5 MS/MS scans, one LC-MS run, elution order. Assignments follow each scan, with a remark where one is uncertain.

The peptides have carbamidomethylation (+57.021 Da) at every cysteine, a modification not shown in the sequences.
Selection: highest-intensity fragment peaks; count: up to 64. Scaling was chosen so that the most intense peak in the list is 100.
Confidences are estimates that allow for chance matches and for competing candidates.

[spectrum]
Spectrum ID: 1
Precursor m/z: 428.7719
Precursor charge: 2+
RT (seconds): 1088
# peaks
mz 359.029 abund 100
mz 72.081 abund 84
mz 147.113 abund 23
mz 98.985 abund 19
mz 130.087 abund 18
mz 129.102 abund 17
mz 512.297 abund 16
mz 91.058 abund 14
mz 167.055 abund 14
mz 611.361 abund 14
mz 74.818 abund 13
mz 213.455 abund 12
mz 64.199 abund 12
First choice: RLNQVVK
Probability correct: 0.98
Calculated monoisotopic mass: 855.5290 Da
Mass error: +0.2 ppm
Intensity explained: 48%
Order taken from the database: R1-Q4
Identified fragments: 72.081 immonium V, 129.102 y(1)-H2O, 130.087 y(1)-NH3, 147.113 y(1), 512.297 b(4), 611.361 b(5)

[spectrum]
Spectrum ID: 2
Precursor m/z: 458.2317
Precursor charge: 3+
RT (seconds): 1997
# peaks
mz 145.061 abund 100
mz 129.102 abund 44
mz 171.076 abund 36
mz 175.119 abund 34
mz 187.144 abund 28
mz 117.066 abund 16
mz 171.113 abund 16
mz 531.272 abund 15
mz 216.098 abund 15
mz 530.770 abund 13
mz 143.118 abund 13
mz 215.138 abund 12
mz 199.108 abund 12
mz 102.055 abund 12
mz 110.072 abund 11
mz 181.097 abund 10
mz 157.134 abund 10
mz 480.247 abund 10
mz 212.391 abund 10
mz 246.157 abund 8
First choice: SGAPTLGEAERER
Probability correct: 0.90
Calculated monoisotopic mass: 1371.6743 Da
Mass error: -0.7 ppm
Intensity explained: 72%
Order taken from the database: S1-G2, L6-E12
Identified fragments: 102.055 immonium E, 117.066 a(2), 143.118 internal-LG-CO, 145.061 b(2), 171.113 internal-LG, 175.119 y(1), 181.097 internal-PT-H2O, 187.144 internal-TL-CO, 199.108 internal-PT, 215.138 internal-TL, 216.098 b(3), 480.247 y(8)^2+, 530.770 y(9)^2+, 531.272 y(9)^2+ isotope

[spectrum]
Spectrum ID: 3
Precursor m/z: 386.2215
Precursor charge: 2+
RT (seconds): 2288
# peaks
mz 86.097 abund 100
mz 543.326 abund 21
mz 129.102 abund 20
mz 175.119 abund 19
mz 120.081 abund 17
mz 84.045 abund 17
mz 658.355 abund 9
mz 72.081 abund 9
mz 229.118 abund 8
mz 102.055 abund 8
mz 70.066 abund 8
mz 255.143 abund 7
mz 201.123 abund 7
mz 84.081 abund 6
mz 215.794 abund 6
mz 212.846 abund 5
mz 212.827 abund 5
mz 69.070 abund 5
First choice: IDGLTPR
Probability correct: 0.65
Identified fragments: 70.066 immonium P, 86.097 immonium L/I, 175.119 y(1), 201.123 a(2), 229.118 b(2), 255.143 y(2)-NH3, 543.326 y(5), 658.355 y(6)

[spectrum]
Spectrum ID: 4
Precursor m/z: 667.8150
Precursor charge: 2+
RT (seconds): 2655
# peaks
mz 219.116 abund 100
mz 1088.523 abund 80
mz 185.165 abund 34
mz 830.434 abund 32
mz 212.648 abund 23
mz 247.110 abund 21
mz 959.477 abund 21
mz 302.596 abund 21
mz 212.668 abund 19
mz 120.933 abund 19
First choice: M(ox)VEEAEVVEGAR
Probability correct: 0.90
Calculated monoisotopic mass: 1333.6184 Da
Mass error: -2.2 ppm
Intensity explained: 69%
Order taken from the database: M1-V2, A5-R12
Identified fragments: 219.116 a(2), 247.110 b(2), 830.434 y(8), 959.477 y(9), 1088.523 y(10)

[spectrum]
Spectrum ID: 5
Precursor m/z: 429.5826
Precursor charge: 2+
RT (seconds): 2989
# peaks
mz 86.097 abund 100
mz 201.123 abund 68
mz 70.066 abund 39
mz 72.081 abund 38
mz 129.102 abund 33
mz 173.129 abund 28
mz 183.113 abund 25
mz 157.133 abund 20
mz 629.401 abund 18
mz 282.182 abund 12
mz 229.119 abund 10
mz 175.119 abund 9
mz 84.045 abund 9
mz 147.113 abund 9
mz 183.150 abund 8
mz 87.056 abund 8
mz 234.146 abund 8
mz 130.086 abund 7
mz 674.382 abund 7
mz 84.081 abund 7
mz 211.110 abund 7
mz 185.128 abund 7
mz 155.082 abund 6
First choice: no reliable match

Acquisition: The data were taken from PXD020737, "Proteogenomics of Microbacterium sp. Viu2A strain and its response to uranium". Taxonomy: Microbacterium sp. The sample: strain: Viu2A. The protein sample was treated with trypsin for digestion. Data acquired on Q Exactive HF.